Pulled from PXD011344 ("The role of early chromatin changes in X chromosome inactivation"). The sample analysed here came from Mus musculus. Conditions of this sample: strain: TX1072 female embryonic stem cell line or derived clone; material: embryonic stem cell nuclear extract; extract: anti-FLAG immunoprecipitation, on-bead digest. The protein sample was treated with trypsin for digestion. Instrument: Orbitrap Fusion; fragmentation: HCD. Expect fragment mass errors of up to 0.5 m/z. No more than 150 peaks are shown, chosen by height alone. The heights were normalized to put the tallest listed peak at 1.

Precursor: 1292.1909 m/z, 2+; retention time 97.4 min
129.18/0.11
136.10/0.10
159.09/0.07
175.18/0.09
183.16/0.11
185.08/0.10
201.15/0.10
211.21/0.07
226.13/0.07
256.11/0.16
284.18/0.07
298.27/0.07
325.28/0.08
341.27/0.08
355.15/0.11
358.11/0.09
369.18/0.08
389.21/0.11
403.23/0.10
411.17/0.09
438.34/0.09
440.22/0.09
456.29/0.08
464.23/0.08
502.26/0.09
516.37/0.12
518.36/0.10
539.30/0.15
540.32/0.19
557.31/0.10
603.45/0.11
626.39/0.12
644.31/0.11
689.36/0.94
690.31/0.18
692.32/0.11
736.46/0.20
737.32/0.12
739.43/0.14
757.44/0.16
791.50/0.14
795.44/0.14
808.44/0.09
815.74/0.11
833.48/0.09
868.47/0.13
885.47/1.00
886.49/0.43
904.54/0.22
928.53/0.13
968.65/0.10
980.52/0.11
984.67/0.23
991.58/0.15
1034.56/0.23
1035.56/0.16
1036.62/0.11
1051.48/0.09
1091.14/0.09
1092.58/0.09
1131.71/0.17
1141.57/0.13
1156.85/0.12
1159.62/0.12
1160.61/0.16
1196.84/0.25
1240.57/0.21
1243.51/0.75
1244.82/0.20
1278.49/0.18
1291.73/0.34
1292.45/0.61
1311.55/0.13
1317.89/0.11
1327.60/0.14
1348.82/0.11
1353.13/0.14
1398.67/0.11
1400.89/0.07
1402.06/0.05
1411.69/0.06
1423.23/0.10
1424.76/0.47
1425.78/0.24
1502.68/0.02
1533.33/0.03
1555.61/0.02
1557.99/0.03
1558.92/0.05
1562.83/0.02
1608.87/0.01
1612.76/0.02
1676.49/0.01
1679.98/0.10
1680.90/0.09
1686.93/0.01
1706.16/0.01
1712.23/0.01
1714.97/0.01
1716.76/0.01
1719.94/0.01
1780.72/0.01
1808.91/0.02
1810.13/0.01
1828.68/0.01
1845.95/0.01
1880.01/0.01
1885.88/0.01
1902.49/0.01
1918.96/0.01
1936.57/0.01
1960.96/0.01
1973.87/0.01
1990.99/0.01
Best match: LAALFSTAEPSAPPVFVPVPQETSK (99%)
Intensity explained: 40%; Bonds covered: 13 of 24
Annotation:
464.23 y(4)
689.36 y(6)
885.47 y(8)
984.67 y(9)
1131.71 y(10)
1327.60 y(12)
1424.76 y(13)
1679.98 y(16)
1034.56 y(20) 2+
185.08 b(2)
256.11 b(3)
369.18 b(4)
516.37 b(5)
603.45 b(6)
904.54 b(9)
1159.62 b(12)
129.18 y(1)-H2O
868.47 y(8)-NH3
757.44 b(8)-H2O
1141.57 b(12)-H2O
341.27 a(4)
690.31 y(6) 13C
886.49 y(8) 13C
1425.78 y(13) 13C